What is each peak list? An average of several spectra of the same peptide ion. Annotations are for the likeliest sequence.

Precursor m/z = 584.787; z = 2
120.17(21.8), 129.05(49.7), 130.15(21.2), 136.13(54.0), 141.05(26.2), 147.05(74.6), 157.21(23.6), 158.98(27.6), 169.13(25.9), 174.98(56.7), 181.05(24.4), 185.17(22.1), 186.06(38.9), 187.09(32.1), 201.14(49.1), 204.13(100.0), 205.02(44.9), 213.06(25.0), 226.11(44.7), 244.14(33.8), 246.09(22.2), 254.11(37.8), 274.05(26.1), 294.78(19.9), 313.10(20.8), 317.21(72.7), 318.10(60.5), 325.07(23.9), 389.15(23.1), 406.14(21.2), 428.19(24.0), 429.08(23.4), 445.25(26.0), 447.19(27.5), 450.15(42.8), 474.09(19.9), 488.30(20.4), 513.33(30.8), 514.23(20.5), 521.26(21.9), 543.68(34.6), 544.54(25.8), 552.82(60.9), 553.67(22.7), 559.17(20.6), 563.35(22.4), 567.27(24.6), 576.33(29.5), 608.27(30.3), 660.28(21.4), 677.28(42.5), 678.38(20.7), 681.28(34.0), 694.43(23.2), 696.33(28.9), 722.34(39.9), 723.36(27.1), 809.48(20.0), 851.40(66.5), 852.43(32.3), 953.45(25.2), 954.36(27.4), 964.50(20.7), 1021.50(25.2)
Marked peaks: 147.05 -> y1 | 204.13 -> y2 | 317.21 -> y3 | 445.25 -> y4 | 608.27 -> y5 | 722.34 -> y6 | 851.40 -> y7 | 964.50 -> y8 | 1021.50 -> y9 | 447.19 -> b4 | 129.05 -> y1-H2O | 186.06 -> y2-H2O | 428.19 -> y4-NH3 | 136.13 -> immonium Y | 852.43 -> y7 isotope
Call: M(ox)GLENYQIGK 99%
Modifications: oxidation on M1 | Calculated monoisotopic mass: 1167.5594 Da | Stretches of unproven order: none

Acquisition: The sample was taken from Zea mays. Acquired with HCD fragmentation. MS2 resolution: low (0.5 m/z tolerance).